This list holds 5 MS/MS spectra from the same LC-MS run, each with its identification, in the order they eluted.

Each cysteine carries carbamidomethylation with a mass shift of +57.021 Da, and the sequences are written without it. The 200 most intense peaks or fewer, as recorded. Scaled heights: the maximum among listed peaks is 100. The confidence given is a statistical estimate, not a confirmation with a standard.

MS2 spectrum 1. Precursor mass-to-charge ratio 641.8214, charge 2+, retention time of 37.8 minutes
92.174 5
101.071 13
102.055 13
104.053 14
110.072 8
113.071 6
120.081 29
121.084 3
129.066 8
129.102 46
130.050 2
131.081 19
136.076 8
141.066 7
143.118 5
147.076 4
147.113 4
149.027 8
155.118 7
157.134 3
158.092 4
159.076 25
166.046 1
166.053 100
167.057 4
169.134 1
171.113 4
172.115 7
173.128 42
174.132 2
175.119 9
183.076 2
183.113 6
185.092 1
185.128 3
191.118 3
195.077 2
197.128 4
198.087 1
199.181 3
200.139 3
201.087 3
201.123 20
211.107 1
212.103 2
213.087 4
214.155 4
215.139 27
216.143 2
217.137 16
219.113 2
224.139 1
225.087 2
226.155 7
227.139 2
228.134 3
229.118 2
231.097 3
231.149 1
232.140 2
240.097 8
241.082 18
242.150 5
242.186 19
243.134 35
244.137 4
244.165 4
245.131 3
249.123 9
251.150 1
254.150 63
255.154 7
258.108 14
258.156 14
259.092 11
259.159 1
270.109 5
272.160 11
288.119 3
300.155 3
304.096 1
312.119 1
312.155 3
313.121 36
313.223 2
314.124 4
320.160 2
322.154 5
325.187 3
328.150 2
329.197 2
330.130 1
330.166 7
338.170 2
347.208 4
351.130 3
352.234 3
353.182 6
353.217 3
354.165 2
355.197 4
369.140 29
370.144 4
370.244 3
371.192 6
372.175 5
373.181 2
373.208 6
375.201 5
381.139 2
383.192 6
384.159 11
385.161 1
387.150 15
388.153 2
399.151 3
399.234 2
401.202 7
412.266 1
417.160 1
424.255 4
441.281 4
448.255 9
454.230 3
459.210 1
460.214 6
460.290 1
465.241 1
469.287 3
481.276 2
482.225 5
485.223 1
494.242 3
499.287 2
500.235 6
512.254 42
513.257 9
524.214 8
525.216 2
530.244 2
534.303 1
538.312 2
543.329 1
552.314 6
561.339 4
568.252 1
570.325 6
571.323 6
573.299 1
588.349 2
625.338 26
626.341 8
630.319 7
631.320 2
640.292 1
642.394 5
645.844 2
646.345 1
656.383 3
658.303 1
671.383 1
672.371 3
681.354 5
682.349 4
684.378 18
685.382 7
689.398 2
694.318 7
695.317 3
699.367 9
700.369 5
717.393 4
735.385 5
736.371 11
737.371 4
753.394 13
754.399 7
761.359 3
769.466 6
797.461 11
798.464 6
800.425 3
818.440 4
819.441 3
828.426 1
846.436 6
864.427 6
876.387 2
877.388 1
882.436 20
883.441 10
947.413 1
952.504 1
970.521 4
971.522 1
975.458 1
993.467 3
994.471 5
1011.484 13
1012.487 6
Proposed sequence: ASIEEQLKAFM[Oxidation] (high)
Marked peaks: imm(Q) at 101.071, imm(E) at 102.055, imm(M) at 104.053, imm(F) at 120.081, imm(F) M+1 at 121.084, a2 at 131.081, b2-H2O at 141.066, b2 at 159.076, y1 at 166.053, y1 M+1 at 167.057, internal SI-CO at 173.128, internal SI-CO M+1 at 174.132, internal SI-H2O at 183.113, internal AF-CO at 191.118, internal KA at 200.139, internal SI at 201.123, internal QL-CO at 214.155, internal IE-CO at 215.139, internal IE-CO M+1 at 216.143, internal AF at 219.113, internal EE-CO at 231.097, internal EQ-H2O at 240.097, internal EE-H2O at 241.082, internal QL at 242.150, internal LK at 242.186, internal IE at 243.134, internal IE M+1 at 244.137, a3 at 244.165, y2-CH4SO at 249.123, b3-H2O at 254.150, b3-H2O M+1 at 255.154, internal EQ at 258.108, internal EE at 259.092, b3 at 272.160, internal SIE-H2O at 312.155, y2 at 313.121, internal LKA at 313.223, y2 M+1 at 314.124, y3-CH4SO at 320.160, internal SIE at 330.166, internal KAF at 347.208, internal EQL-H2O at 353.182, internal IEE-H2O at 354.165, internal EEQ-H2O at 369.140, internal EEQ-H2O M+1 at 370.144, internal QLK at 370.244, internal EQL at 371.192, internal IEE at 372.175, internal IEE M+1 at 373.181, a4 at 373.208, b4-H2O at 383.192, y3 at 384.159, y3 M+1 at 385.161, internal EEQ at 387.150, internal EEQ M+1 at 388.153, b4 at 401.202, internal QLKA at 441.281, y4-CH4SO at 448.255, internal SIEE at 459.210, internal LKAF at 460.290, y4-H2O at 494.242, internal EQLK at 499.287, internal IEEQ at 500.235, y4 at 512.254, y4 M+1 at 513.257, b5 at 530.244, y5-CH4SO at 561.339, y5 at 625.338, y5 M+1 at 626.341, b6 at 658.303, y6-CH4SO at 689.398, y6-NH3 at 736.371, y6-NH3 M+1 at 737.371, y6 at 753.394, y6 M+1 at 754.399, y7-CH4SO at 818.440, y7-CH4SO M+1 at 819.441, y7-H2O at 864.427, y7 at 882.436, y7 M+1 at 883.441, b9-H2O at 952.504, b9 at 970.521, b9 M+1 at 971.522, y8-H2O at 993.467, y8 at 1011.484, y8 M+1 at 1012.487

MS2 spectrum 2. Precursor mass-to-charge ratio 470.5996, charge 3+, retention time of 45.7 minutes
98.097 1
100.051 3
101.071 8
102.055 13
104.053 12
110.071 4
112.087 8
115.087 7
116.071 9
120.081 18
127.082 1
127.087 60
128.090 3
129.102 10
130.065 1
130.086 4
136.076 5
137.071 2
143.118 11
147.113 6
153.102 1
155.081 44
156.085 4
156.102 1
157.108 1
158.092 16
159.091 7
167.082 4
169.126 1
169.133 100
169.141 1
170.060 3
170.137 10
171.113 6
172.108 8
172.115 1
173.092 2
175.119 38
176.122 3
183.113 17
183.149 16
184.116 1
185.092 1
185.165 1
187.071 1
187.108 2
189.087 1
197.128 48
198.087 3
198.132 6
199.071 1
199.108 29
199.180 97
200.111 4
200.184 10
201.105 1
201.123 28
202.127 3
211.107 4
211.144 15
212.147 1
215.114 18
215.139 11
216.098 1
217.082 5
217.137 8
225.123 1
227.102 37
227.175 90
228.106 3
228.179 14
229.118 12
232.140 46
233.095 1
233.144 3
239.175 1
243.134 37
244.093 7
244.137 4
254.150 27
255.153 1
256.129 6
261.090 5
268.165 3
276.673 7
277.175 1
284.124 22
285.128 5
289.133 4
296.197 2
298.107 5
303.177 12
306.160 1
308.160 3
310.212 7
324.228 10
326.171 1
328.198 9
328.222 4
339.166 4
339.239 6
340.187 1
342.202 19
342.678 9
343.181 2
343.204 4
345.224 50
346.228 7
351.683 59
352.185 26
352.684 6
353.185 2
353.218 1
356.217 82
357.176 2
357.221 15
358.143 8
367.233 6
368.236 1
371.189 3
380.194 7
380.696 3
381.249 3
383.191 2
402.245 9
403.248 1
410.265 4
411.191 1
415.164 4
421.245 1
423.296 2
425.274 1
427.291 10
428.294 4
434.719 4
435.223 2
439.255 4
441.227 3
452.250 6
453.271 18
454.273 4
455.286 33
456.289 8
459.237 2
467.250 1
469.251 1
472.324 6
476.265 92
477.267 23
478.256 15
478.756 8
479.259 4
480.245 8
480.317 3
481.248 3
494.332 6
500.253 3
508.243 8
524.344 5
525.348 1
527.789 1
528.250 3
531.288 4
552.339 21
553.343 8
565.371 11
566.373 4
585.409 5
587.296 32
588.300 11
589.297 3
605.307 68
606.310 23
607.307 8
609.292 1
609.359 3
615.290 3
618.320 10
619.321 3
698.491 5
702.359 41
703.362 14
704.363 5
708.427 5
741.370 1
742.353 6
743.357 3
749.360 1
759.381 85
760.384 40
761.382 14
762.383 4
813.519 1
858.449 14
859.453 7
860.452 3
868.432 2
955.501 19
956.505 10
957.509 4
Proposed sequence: ILEVPVGPEMLGR (high)
Marked peaks: imm(E) at 102.055, imm(M) at 104.053, imm(R-NH3) at 112.087, internal GP-CO at 127.087, internal GP-CO M+1 at 128.090, internal LG-CO at 143.118, internal GP at 155.081, internal GP M+1 at 156.085, y1-H2O at 157.108, y1-NH3 at 158.092, internal VP-CO at 169.133, internal VP-CO M+1 at 170.137, internal LG at 171.113, internal LG M+1 at 172.115, y1 at 175.119, y1 M+1 at 176.122, internal VP at 197.128, internal VP M+1 at 198.132, internal PE-CO at 199.108, a2 at 199.180, internal PE-CO M+1 at 200.111, a2 M+1 at 200.184, internal EV-CO at 201.123, internal EV-CO M+1 at 202.127, internal EV-H2O at 211.107, y2-NH3 at 215.114, internal LE-CO at 215.139, internal LE-H2O at 225.123, internal PE at 227.102, b2 at 227.175, internal PE M+1 at 228.106, b2 M+1 at 228.179, internal EV at 229.118, y2 at 232.140, internal EM-CO at 233.095, y2 M+1 at 233.144, internal LE at 243.134, internal LE M+1 at 244.137, internal PVG at 254.150, internal PVG M+1 at 255.153, internal EM at 261.090, internal GPE at 284.124, internal GPE M+1 at 285.128, internal VPV at 296.197, internal EVP-H2O at 308.160, internal EVP at 326.171, y3-NH3 at 328.198, a3 at 328.222, internal LEV at 342.202, y6-H2O²⁺ at 342.678, y6-H2O²⁺ M+1 at 343.181, internal LEV M+1 at 343.204, y3 at 345.224, y3 M+1 at 346.228, y6²⁺ at 351.683, y6²⁺ M+1 at 352.185, y6²⁺ M+2 at 352.684, y6²⁺ M+3 at 353.185, internal VPVG at 353.218, b3 at 356.217, b3 M+1 at 357.221, internal PEM at 358.143, y7-H2O²⁺ at 371.189, y7²⁺ at 380.194, y7²⁺ M+1 at 380.696, internal VGPE at 383.191, internal GPEM at 415.164, a4 at 427.291, a4 M+1 at 428.294, internal LEVP at 439.255, b4 at 455.286, b4 M+1 at 456.289, y4-NH3 at 459.237, y4 at 476.265, y4 M+1 at 477.267, y9²⁺ at 478.256, y9²⁺ M+1 at 478.756, y9²⁺ M+2 at 479.259, internal PVGPE at 480.245, internal PVGPE M+1 at 481.248, a5 at 524.344, a5 M+1 at 525.348, y10²⁺ at 527.789, internal PEMLG at 528.250, b5 at 552.339, b5 M+1 at 553.343, y5-H2O at 587.296, y5-H2O M+1 at 588.300, y5-H2O M+2 at 589.297, y5 at 605.307, y5 M+1 at 606.310, y6 at 702.359, y6 M+1 at 703.362, y6 M+2 at 704.363, b7 at 708.427, y7-H2O at 741.370, y7-NH3 at 742.353, y7-NH3 M+1 at 743.357, y7 at 759.381, y7 M+1 at 760.384, y7 M+2 at 761.382, y7 M+3 at 762.383, y8 at 858.449, y8 M+1 at 859.453, y8 M+2 at 860.452, y9 at 955.501, y9 M+1 at 956.505, y9 M+2 at 957.509

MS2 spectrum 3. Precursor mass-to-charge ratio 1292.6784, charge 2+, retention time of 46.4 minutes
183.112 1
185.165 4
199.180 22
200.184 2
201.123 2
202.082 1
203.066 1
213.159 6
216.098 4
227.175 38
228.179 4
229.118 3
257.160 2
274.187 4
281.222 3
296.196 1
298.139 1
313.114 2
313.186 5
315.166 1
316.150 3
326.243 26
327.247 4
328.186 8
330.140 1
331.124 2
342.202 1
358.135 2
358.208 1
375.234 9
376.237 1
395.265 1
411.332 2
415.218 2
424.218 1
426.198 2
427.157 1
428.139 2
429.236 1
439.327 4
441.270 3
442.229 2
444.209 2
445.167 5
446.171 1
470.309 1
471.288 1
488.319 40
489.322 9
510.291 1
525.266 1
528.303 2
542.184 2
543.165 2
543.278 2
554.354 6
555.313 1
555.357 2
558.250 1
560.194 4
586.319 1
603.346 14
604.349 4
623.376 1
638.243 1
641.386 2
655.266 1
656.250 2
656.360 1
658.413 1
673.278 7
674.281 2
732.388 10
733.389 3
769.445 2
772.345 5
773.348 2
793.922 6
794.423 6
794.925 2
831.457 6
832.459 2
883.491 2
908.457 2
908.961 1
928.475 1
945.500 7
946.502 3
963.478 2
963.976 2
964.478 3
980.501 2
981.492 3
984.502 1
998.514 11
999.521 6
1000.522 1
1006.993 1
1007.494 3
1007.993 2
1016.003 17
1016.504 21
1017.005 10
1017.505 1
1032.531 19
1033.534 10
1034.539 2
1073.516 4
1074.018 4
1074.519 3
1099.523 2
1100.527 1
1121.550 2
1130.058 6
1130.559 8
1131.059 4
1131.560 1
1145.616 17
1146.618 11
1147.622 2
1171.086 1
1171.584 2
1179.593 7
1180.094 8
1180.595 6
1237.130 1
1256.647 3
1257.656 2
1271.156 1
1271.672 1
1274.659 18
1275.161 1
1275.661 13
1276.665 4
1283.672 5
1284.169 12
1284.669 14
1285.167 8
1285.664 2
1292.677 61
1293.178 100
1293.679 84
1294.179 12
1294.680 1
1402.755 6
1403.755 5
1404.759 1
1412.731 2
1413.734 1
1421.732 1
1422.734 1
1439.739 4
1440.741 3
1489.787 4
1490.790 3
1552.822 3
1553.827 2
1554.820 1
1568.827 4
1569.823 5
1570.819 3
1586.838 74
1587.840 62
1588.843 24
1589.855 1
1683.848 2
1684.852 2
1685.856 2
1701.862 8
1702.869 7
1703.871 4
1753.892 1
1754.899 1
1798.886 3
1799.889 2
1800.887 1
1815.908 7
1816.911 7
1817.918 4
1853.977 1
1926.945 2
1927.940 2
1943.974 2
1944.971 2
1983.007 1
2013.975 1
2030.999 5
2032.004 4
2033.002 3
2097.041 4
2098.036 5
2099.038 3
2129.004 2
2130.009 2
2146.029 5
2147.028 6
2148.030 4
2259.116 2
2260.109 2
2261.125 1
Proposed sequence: LIVLDSQNDPSKELSNVEDLTVR (high)
Marked peaks: internal LS-H2O at 183.112, internal IV-CO at 185.165, a2 at 199.180, a2 M+1 at 200.184, internal LS at 201.123, internal SN at 202.082, internal DS at 203.066, internal IV at 213.159, internal SQ at 216.098, b2 at 227.175, b2 M+1 at 228.179, internal LD at 229.118, y2-NH3 at 257.160, y2 at 274.187, internal LDS-H2O at 298.139, internal DSQ-H2O at 313.114, internal PSK at 313.186, internal LSN at 315.166, internal LDS at 316.150, b3 at 326.243, b3 M+1 at 327.247, internal VLD at 328.186, internal SQN at 330.140, internal DSQ at 331.124, internal QND at 358.135, y3-NH3 at 358.208, y3 at 375.234, y3 M+1 at 376.237, a4 at 411.332, internal VLDS at 415.218, internal DLTV at 429.236, b4 at 439.327, internal IVLD at 441.270, internal PSKE at 442.229, internal LDSQ at 444.209, internal DSQN at 445.167, internal DSQN M+1 at 446.171, y4-H2O at 470.309, y4-NH3 at 471.288, y4 at 488.319, y4 M+1 at 489.322, b5 at 554.354, internal PSKEL at 555.313, b5 M+1 at 555.357, y5-NH3 at 586.319, y5 at 603.346, y5 M+1 at 604.349, b6-H2O at 623.376, b6 at 641.386, y6 at 732.388, y6 M+1 at 733.389, b7 at 769.445, y14²⁺ at 793.922, y14²⁺ M+1 at 794.423, y14²⁺ M+2 at 794.925, y7 at 831.457, y7 M+1 at 832.459, b8 at 883.491, y16²⁺ at 908.457, y16²⁺ M+1 at 908.961, y8-NH3 at 928.475, y8 at 945.500, y8 M+1 at 946.502, y17-H2O²⁺ at 963.478, y17-H2O²⁺ M+1 at 963.976, y17-H2O²⁺ M+2 at 964.478, b9-H2O at 980.501, b9-NH3 at 981.492, b9 at 998.514, b9 M+1 at 999.521, b9 M+2 at 1000.522, y18-H2O²⁺ at 1006.993, y18-NH3²⁺ at 1007.494, y18-NH3²⁺ M+1 at 1007.993, y18²⁺ at 1016.003, y18²⁺ M+1 at 1016.504, y18²⁺ M+2 at 1017.005, y18²⁺ M+3 at 1017.505, y9 at 1032.531, y9 M+1 at 1033.534, y9 M+2 at 1034.539, y19²⁺ at 1073.516, y19²⁺ M+1 at 1074.018, y19²⁺ M+2 at 1074.519, y20-NH3²⁺ at 1121.550, y20²⁺ at 1130.058, y20²⁺ M+1 at 1130.559, y20²⁺ M+2 at 1131.059, y20²⁺ M+3 at 1131.560, y10 at 1145.616, y10 M+1 at 1146.618, y10 M+2 at 1147.622, y21-NH3²⁺ at 1171.086, y21-NH3²⁺ M+1 at 1171.584, y21²⁺ at 1179.593, y21²⁺ M+1 at 1180.094, y21²⁺ M+2 at 1180.595, y11-H2O at 1256.647, y11-H2O M+1 at 1257.656, y11 at 1274.659, y11 M+1 at 1275.661, y11 M+2 at 1276.665, precursor-H2O²⁺ at 1283.672, precursor-NH3²⁺ at 1284.169, precursor-NH3²⁺ M+1 at 1284.669, precursor-NH3²⁺ M+2 at 1285.167, precursor-NH3²⁺ M+3 at 1285.664, precursor²⁺ at 1292.677, precursor²⁺ M+1 at 1293.178, precursor²⁺ M+2 at 1293.679, precursor²⁺ M+3 at 1294.179, y12 at 1402.755, y12 M+1 at 1403.755, y12 M+2 at 1404.759, b13-H2O at 1421.732, b13-H2O M+1 at 1422.734, b13 at 1439.739, b13 M+1 at 1440.741, y13 at 1489.787, y13 M+1 at 1490.790, b14 at 1552.822, b14 M+1 at 1553.827, b14 M+2 at 1554.820, y14-H2O at 1568.827, y14-NH3 at 1569.823, y14-NH3 M+1 at 1570.819, y14 at 1586.838, y14 M+1 at 1587.840, y14 M+2 at 1588.843, y14 M+3 at 1589.855, y15-H2O at 1683.848, y15-NH3 at 1684.852, y15-NH3 M+1 at 1685.856, y15 at 1701.862, y15 M+1 at 1702.869, y15 M+2 at 1703.871, b16 at 1753.892, b16 M+1 at 1754.899, y16-NH3 at 1798.886, y16-NH3 M+1 at 1799.889, y16-NH3 M+2 at 1800.887, y16 at 1815.908, y16 M+1 at 1816.911, y16 M+2 at 1817.918, y17-NH3 at 1926.945, y17-NH3 M+1 at 1927.940, y17 at 1943.974, y17 M+1 at 1944.971, y18-NH3 at 2013.975, y18 at 2030.999, y18 M+1 at 2032.004, y18 M+2 at 2033.002, b19 at 2097.041, b19 M+1 at 2098.036, b19 M+2 at 2099.038, y19-NH3 at 2129.004, y19-NH3 M+1 at 2130.009, y19 at 2146.029, y19 M+1 at 2147.028, y19 M+2 at 2148.030, y20 at 2259.116, y20 M+1 at 2260.109, y20 M+2 at 2261.125

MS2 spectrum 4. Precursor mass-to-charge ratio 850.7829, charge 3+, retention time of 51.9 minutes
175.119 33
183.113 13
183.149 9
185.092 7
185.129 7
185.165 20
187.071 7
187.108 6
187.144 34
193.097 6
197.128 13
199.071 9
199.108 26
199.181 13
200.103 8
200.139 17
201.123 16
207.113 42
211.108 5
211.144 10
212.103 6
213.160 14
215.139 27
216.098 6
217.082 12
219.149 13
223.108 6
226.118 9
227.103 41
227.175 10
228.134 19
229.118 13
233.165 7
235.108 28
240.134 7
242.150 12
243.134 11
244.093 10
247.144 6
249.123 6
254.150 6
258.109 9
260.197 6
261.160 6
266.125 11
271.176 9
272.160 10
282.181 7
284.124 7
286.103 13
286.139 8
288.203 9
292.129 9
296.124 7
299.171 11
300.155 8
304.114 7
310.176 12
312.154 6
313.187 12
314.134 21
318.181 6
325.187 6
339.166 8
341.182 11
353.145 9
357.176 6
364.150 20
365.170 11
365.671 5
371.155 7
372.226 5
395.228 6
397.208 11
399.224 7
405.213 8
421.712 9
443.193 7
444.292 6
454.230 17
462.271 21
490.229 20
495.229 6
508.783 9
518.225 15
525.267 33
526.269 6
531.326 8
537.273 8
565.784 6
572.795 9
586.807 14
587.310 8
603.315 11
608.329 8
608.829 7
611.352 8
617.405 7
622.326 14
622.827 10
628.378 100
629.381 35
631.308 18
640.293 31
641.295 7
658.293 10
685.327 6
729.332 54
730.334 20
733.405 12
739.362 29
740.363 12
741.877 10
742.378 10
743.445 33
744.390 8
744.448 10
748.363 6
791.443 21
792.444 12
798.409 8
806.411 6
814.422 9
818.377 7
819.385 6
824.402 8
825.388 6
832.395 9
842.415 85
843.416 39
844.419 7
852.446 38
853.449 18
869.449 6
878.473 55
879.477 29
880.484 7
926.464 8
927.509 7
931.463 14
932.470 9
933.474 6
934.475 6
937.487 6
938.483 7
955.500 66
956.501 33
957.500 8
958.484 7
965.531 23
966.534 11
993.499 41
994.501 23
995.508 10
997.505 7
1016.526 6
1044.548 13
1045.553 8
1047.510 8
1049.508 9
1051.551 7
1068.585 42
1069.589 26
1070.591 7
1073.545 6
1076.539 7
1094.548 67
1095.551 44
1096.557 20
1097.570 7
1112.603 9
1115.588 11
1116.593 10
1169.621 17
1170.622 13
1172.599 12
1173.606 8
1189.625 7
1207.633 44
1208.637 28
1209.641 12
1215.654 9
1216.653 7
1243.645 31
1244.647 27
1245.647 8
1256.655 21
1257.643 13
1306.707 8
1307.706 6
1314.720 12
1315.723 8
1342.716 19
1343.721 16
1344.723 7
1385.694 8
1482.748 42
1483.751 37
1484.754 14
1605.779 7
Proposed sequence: HQQTYALILPESGFIIVDAGSYK (high)
Marked peaks: y3²⁺ at 199.108, internal AGS at 216.098, internal DAG at 244.093, b2 at 266.125, internal VDA at 286.139, internal SGF at 292.129, internal PES-H2O at 296.124, y2 at 310.176, internal PES at 314.134, internal GFI at 318.181, b6²⁺ at 365.170, b6²⁺ M+1 at 365.671, internal PESG at 371.155, y3 at 397.208, internal IVDA at 399.224, internal SGFI at 405.213, b7²⁺ at 421.712, y4 at 454.230, b4 at 495.229, internal PESGF at 518.225, y5 at 525.267, y5 M+1 at 526.269, internal PESGFI at 631.308, y6 at 640.293, y6 M+1 at 641.295, b5 at 658.293, b6 at 729.332, b6 M+1 at 730.334, y7 at 739.362, y7 M+1 at 740.363, y14²⁺ at 741.877, y14²⁺ M+1 at 742.378, a7 at 814.422, b7-H2O at 824.402, b7-NH3 at 825.388, b7 at 842.415, b7 M+1 at 843.416, b7 M+2 at 844.419, y8 at 852.446, y8 M+1 at 853.449, a8 at 927.509, b8-H2O at 937.487, b8 at 955.500, b8 M+1 at 956.501, b8 M+2 at 957.500, y9 at 965.531, y9 M+1 at 966.534, b9-NH3 at 1051.551, b9 at 1068.585, b9 M+1 at 1069.589, b9 M+2 at 1070.591, y10 at 1112.603, y11 at 1169.621, y11 M+1 at 1170.622, y12 at 1256.655, y13 at 1385.694, y14 at 1482.748, y14 M+1 at 1483.751, y14 M+2 at 1484.754

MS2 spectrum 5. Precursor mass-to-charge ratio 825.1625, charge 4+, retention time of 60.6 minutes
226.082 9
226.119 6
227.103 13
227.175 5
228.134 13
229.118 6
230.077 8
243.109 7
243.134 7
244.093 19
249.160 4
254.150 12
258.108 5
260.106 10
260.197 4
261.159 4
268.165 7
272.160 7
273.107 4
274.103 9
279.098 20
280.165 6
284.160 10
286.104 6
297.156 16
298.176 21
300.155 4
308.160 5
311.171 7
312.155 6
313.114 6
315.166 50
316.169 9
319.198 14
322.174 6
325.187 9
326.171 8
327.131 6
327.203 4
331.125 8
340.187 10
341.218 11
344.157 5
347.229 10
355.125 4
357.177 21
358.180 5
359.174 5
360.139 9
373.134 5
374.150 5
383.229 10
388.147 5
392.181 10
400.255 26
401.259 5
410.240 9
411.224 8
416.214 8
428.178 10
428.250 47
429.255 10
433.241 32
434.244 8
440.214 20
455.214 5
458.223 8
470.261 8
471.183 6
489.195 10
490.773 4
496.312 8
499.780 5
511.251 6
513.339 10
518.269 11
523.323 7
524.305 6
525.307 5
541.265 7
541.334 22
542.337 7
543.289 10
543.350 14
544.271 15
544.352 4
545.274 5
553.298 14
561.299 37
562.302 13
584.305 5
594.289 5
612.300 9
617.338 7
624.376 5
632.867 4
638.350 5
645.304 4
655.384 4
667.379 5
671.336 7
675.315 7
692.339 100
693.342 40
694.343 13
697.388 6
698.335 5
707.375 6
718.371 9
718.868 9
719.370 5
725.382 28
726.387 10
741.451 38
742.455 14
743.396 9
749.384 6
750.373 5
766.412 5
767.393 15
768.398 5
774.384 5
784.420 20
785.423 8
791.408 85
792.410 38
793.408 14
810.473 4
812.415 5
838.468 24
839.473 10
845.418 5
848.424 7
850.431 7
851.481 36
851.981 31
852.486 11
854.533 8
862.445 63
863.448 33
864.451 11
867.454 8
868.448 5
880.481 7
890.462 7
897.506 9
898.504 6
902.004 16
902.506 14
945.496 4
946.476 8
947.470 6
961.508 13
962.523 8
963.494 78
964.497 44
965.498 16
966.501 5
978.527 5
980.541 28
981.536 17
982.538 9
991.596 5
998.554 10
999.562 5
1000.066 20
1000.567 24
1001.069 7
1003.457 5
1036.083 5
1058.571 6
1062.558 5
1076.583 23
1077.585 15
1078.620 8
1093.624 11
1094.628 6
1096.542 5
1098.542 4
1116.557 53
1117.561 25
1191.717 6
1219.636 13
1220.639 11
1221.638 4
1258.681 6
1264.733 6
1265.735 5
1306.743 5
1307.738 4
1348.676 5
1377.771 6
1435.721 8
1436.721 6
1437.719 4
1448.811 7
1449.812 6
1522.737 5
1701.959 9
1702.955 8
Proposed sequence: LSNLINELTISADNTSSSSEELTAVM[Oxidation]QNTAK (fairly high)
Marked peaks: internal ISA-H2O at 254.150, internal ISA at 272.160, internal SAD at 274.103, b3-H2O at 297.156, internal DNT-H2O at 313.114, b3 at 315.166, b3 M+1 at 316.169, y3 at 319.198, internal DNT at 331.125, internal NLI at 341.218, internal QNT at 344.157, internal INE at 357.177, internal INE M+1 at 358.180, internal SADN at 388.147, a4 at 400.255, a4 M+1 at 401.259, b4-H2O at 410.240, b4-NH3 at 411.224, y4-NH3 at 416.214, b4 at 428.250, b4 M+1 at 429.255, y4 at 433.241, y4 M+1 at 434.244, internal NELT at 458.223, internal LINE at 470.261, a5 at 513.339, b5-H2O at 523.323, b5-NH3 at 524.305, b5 at 541.334, b5 M+1 at 542.337, y5-H2O at 543.289, y5-NH3 at 544.271, y5-NH3 M+1 at 545.274, y5 at 561.299, y5 M+1 at 562.302, b6-NH3 at 638.350, b6 at 655.384, b7-H2O at 766.412, b7-NH3 at 767.393, b7-NH3 M+1 at 768.398, b7 at 784.420, b7 M+1 at 785.423, b8-NH3 at 880.481, b8 at 897.506, b8 M+1 at 898.504, b9-H2O at 980.541, b9-H2O M+1 at 981.536, b9-H2O M+2 at 982.538, b9 at 998.554, b9 M+1 at 999.562, b10-H2O at 1093.624, b10-H2O M+1 at 1094.628

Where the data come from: The sample originates from Aliivibrio salmonicida LFI1238. Experimental condition: strain: LFI1238; medium: minimal medium with 1% beta-chitin as sole carbon source; time: mid-exponential phase. Protein digestion was performed with trypsin. Recorded with HCD fragmentation (instrument: Q Exactive).